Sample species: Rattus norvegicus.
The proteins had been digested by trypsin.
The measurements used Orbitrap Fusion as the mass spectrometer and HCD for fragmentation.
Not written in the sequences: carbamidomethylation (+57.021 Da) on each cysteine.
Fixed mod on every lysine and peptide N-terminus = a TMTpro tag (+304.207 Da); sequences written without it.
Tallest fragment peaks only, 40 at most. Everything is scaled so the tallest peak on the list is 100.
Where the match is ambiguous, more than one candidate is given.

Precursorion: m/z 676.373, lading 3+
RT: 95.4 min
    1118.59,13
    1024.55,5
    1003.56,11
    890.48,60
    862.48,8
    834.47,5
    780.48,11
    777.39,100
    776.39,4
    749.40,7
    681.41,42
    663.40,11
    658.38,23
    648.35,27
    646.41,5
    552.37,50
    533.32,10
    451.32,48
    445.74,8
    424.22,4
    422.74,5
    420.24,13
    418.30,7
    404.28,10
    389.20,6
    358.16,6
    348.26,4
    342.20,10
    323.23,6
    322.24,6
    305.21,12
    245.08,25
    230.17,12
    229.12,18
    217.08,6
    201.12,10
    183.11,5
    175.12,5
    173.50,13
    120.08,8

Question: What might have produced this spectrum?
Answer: DLDELLDEVETK
Match confidence: 99%
Not ruled out: n/a

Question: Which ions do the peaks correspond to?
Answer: LD-CO internal (201.12) | DE-CO internal (217.08) | LD internal (229.12) | DE internal (245.08) | cleaved tag (305.21) | LLD internal (342.20) | LDE internal (358.16) | b1 (420.24) | y1 (451.32) | b2 (533.32) | y2 (552.37) | b3 (648.35) | y3-H2O (663.40) | y3 (681.41) | a4 (749.40) | b4 (777.39) | y4 (780.48) | a5 (862.48) | b5 (890.48) | b6 (1003.56) | y6 (1024.55) | b7 (1118.59)